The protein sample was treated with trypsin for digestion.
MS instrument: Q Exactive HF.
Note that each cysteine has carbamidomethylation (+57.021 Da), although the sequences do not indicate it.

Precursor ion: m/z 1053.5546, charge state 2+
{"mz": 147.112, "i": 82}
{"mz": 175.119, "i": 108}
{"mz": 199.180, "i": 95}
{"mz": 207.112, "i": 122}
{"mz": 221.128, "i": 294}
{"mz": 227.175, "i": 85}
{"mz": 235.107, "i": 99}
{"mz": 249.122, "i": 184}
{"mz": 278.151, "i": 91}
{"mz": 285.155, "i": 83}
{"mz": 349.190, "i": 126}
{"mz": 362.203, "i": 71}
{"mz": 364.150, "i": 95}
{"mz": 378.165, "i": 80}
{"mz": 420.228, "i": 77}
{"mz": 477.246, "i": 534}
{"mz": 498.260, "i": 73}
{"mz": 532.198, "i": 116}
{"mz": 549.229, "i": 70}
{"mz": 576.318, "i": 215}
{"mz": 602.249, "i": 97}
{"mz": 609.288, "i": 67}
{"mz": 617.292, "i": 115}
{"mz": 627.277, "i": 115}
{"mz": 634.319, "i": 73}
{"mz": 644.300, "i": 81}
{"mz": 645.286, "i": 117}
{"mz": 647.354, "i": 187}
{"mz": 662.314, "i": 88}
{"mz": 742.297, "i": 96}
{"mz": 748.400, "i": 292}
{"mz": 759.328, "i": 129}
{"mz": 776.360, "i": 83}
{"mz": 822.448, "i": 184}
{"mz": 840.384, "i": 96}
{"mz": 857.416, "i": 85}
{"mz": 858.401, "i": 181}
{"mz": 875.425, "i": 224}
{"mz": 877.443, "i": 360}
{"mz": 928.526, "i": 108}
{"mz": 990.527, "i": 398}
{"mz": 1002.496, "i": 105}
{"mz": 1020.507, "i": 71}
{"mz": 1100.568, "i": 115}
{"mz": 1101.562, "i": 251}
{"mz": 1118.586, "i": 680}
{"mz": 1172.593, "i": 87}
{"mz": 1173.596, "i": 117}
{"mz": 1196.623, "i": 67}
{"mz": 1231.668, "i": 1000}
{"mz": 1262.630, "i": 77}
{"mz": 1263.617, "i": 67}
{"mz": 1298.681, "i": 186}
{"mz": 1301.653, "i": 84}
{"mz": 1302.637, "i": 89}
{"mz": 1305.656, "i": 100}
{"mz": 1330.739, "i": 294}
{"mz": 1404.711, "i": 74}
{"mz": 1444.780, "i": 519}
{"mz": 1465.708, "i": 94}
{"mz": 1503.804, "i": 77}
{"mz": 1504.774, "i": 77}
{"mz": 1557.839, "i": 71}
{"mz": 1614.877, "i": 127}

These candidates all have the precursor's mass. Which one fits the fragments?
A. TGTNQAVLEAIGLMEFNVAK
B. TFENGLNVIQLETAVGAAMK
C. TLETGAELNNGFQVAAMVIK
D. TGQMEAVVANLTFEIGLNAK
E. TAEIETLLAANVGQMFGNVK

Result: B, TFENGLNVIQLETAVGAAMK. b and y ion matches: 1 for A, 21 for B, 1 for C, 1 for D and 1 for E.

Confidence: 0.90
Identified fragments: 147.112 (y1), 221.128 (a2), 249.122 (b2), 278.151 (y2), 285.155 (NGL internal), 349.190 (y3), 378.165 (b3), 420.228 (y4), 477.246 (y5), 532.198 (b5-NH3), 549.229 (b5), 576.318 (y6), 634.319 (a6), 644.300 (b6-H2O), 645.286 (b6-NH3), 647.354 (y7), 662.314 (b6), 748.400 (y8), 759.328 (b7-NH3), 776.360 (b7), 857.416 (b8-H2O), 858.401 (b8-NH3), 875.425 (b8), 877.443 (y9), 990.527 (y10), 1100.568 (y11-H2O), 1101.562 (y11-NH3), 1118.586 (y11), 1231.668 (y12), 1330.739 (y13), 1444.780 (y14), 1614.877 (y16)